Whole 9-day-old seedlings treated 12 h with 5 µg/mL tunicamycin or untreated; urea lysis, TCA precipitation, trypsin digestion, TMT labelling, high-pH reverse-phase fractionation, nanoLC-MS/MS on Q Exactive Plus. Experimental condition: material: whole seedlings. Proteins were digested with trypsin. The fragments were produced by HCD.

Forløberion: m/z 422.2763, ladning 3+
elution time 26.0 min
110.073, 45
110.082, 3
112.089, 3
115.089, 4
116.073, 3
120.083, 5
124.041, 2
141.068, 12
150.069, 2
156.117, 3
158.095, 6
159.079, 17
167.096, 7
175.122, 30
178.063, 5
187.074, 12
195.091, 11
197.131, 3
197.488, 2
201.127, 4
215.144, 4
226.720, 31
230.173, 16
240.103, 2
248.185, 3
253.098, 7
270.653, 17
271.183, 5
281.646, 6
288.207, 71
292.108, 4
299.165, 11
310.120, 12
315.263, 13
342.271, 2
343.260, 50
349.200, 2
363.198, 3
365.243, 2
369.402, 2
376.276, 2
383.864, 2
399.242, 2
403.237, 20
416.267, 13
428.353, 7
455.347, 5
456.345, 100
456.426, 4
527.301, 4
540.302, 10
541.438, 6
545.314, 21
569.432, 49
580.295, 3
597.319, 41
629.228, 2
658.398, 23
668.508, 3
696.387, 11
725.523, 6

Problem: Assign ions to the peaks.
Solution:
175.122	y1+ +R
288.207	y2+ +L
403.237	y3+ +D
540.302	y4+ +H
270.653	y4++
597.319	y5+ +G
299.165	y5++
696.387	y6+ +V
343.260	b1+ +(+229.16)-L
456.345	b2+ +L
569.432	b3+ +L
668.508	b4+ +V
725.523	b5+ +G
158.095	y1-NH3+
271.183	y2-NH3+
580.295	y5-NH3+
315.263	a1+
428.353	a2+
541.438	a3+
167.096	int GH-CO
195.091	int GH
253.098	int HD
310.120	int GHD
110.073	immonium H
112.089	immonium R-NH3
230.173	whole tag

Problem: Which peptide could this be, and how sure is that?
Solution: (+229.16)-LLLVGHDLR
Confidence: 99%

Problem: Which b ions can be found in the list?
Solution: b1, b2, b3, b4 and b5.